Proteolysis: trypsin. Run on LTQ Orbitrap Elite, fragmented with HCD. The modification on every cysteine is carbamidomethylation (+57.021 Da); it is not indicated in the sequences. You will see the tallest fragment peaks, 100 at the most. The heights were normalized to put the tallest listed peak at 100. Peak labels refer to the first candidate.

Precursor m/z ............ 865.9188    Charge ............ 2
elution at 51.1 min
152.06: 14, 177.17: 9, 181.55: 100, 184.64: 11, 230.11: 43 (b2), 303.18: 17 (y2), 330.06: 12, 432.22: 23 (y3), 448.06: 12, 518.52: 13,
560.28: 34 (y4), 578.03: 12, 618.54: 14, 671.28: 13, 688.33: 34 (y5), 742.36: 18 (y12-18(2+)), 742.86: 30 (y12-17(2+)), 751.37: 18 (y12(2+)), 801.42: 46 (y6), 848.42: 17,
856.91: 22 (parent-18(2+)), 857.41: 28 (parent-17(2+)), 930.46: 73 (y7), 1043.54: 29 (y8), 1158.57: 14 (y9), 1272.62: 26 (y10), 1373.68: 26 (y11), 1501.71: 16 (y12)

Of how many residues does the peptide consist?
Peptide length = 14 residues.

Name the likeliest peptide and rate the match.
TQQTNDIELQQEQR
Reliability: 99%
Competing matches: n/a

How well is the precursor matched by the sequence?
The calculated m/z is 865.9188, so the error is 0.0 ppm.

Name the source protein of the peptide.
Beta-mannosidase (Manba, Q8K2I4), residues 260 to 273.